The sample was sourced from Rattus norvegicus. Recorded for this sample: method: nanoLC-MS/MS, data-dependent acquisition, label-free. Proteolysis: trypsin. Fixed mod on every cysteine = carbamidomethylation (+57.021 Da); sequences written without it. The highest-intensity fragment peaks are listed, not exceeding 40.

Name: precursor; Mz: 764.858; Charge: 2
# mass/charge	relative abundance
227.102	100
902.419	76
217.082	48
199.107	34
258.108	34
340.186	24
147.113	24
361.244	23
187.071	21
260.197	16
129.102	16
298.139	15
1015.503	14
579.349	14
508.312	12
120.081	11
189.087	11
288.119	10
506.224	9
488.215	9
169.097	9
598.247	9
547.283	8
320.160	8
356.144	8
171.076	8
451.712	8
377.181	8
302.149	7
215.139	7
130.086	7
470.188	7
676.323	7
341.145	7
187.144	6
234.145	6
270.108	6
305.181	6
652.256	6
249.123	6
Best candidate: TDAPELPEENQASK
Conf.: 0.99
Chemical formula: C63H101N17O27
Theoretical neutral mass: 1527.7053 Da
Share of listed intensity explained: 47%
Bonds covered: 9 of 13
Peak labels:
| m/z | ion |
|---|---|
| 902.419 | y8 |
| 217.082 | b2 |
| 340.186 | PEL internal |
| 147.113 | y1 |
| 129.102 | y1-H2O |
| 298.139 | APE internal |
| 1015.503 | y9 |
| 189.087 | a2 |
| 288.119 | b3 |
| 598.247 | PEENQ internal |
| 547.283 | y5 |
| 356.144 | PEE internal |
| 451.712 | y8++ |
| 130.086 | y1-NH3 |
| 470.188 | PEEN internal |
| 676.323 | y6 |
| 234.145 | y2 |
| 270.108 | b3-H2O |
| 305.181 | y3 |